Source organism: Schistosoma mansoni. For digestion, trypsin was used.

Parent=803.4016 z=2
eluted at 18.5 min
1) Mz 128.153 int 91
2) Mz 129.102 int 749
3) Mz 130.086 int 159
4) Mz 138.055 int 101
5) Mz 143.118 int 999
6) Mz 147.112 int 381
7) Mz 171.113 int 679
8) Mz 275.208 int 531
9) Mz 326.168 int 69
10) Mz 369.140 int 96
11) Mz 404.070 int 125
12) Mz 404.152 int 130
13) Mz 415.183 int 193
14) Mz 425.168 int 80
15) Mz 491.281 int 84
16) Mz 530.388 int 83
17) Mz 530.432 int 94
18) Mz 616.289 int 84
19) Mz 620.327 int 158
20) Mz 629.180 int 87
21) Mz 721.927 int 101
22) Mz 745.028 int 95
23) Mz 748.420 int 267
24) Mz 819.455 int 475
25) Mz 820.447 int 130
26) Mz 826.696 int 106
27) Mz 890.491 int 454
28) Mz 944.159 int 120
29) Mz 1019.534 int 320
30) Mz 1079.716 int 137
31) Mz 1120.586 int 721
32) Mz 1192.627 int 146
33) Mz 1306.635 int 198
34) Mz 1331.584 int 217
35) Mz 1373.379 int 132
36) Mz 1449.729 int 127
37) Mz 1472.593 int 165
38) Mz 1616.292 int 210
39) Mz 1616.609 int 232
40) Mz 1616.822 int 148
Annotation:
147.11	y1 +K
275.21	y2 +K
491.28	y4 +TD
620.33	y5 +E
748.42	y6 +K
819.46	y7 +A
890.49	y8 +A
1019.53	y9 +E
1120.59	y10 +T
1306.64	y12 +DA
171.11	b2 +AV
415.18	b4 +ED
1331.58	b13
129.10	y1-H2O
130.09	y1-NH3
143.12	a2
Possible sequences:
1. AVEDATEAAKETDKK - firm
Theoretical neutral mass: 1604.7893 Da | Explained intensity: 70% | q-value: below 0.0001 | Residues the ladder does not order: A1-V2, T12-D13